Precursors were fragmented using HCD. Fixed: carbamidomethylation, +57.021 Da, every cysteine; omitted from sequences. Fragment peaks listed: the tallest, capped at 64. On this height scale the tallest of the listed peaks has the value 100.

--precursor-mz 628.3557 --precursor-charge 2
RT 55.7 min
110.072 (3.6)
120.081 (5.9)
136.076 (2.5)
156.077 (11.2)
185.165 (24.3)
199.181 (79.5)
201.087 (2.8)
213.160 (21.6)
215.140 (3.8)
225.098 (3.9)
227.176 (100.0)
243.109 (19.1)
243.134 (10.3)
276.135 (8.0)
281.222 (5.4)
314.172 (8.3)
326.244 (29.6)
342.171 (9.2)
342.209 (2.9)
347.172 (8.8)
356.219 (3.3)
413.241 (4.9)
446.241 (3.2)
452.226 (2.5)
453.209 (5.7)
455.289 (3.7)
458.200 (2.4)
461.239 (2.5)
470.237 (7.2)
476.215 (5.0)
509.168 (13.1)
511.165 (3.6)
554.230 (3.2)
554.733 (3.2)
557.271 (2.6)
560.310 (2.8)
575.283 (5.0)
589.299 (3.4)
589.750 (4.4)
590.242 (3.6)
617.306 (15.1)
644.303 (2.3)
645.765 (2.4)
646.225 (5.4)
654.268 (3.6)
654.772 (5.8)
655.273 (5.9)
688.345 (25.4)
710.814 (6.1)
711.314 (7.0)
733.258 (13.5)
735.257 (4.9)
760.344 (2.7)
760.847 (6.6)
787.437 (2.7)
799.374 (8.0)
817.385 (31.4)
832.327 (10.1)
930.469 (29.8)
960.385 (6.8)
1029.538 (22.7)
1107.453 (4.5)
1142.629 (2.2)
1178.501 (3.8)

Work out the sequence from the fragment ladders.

Precursor m/z 628.3557, charge 2+, neutral mass 1254.697 Da.

y series, C-terminal residue first, counted from water plus a proton (19.018):
y1 156.077: +137.059 = H
y2 243.109: +87.032 = S
y4 470.237: +227.128 = tentatively A + R, or L/I + N, or Q + V, order unknown
y5 617.306: +147.069 = F
y6 688.345: +71.039 = A
y7 817.385: +129.040 = E
y8 930.469: +113.084 = L/I
y9 1029.538: +99.069 = V
y10 1142.629: +113.091 = L/I
What is left from the last y ion to MH+: 113.08 = L/I

In the b series, reading runs from the N-terminus and begins at a proton (1.007):
b2 227.176: +226.169 = a mass that would fit L/I + L/I
b3 326.244: +99.068 = V

Combined: LLVLEAF[227.128 Da]SH. These steps give only the mass of each gap. L is written for L/I.

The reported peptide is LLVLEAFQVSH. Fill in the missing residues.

QV weighs 227.127, for the gap of 227.128.
The peptide's calculated mass is 1254.697 Da.

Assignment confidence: almost certain
Marked peaks:
- 156.077: y1
- 243.109: y2
- 470.237: y4
- 617.306: y5
- 688.345: y6
- 817.385: y7
- 930.469: y8
- 1029.538: y9
- 1142.629: y10
- 227.176: b2
- 326.244: b3
- 225.098: y2-H2O
- 452.226: y4-H2O
- 453.209: y4-NH3
- 799.374: y7-H2O
- 199.181: a2
- 185.165: LV-CO internal
- 201.087: EA internal
- 213.160: LV internal
- 215.140: LE-CO internal
- 243.134: LE internal
- 276.135: FQ internal
- 314.172: LEA internal
- 347.172: AFQ internal
- 413.241: VLEA internal
- 446.241: AFQV internal
- 455.289: LVLE internal
- 461.239: LEAF internal
- 476.215: EAFQ internal
- 110.072: immonium H
- 120.081: immonium F